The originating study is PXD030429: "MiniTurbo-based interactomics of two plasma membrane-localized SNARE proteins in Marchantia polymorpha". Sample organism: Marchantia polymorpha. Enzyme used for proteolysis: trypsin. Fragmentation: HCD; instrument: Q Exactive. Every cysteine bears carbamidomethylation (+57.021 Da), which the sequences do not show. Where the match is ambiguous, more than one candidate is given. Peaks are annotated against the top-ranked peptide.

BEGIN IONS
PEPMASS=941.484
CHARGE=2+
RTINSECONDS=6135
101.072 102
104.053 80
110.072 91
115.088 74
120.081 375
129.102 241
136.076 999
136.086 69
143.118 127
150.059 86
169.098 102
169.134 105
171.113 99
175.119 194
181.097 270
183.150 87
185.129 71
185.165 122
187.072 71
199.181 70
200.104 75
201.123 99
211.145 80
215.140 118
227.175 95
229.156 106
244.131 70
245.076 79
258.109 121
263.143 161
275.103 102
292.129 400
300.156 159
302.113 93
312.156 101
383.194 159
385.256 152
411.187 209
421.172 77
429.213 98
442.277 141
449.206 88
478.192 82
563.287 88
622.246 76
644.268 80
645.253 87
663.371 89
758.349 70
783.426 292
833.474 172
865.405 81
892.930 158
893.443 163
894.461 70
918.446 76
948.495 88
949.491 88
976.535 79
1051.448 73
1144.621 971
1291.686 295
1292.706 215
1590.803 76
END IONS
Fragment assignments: y1 = 175.119, y3 = 385.256, y5 = 663.371, y7 = 833.474, y8 = 948.495, y10 = 1144.621, y11 = 1291.686, b2 = 292.129, b3 = 421.172, b4 = 478.192, b2-NH3 = 275.103, int GL-CO = 143.118, int GL = 171.113, int PI-CO = 183.150, int EG = 187.072, int PI = 211.145, int QE = 258.109, int EGL = 300.156, int PVD = 312.156, int PVDA = 383.194, imm Q = 101.072, imm M = 104.053, imm F = 120.081, imm Y = 136.076, y8 iso1 = 949.491
Plausible peptides:
- YQEGLFPVDAVFMPIR	99%
Matched intensity: 54%; Protein match: DNA-directed RNA polymerase subunit alpha (rpoA, P06270); Position in protein: 165-180; Organism: Marchantia polymorpha; Order not shown by the fragments: Y1-Q2, P7-V8, A10-V11, F12-M13, P14-I15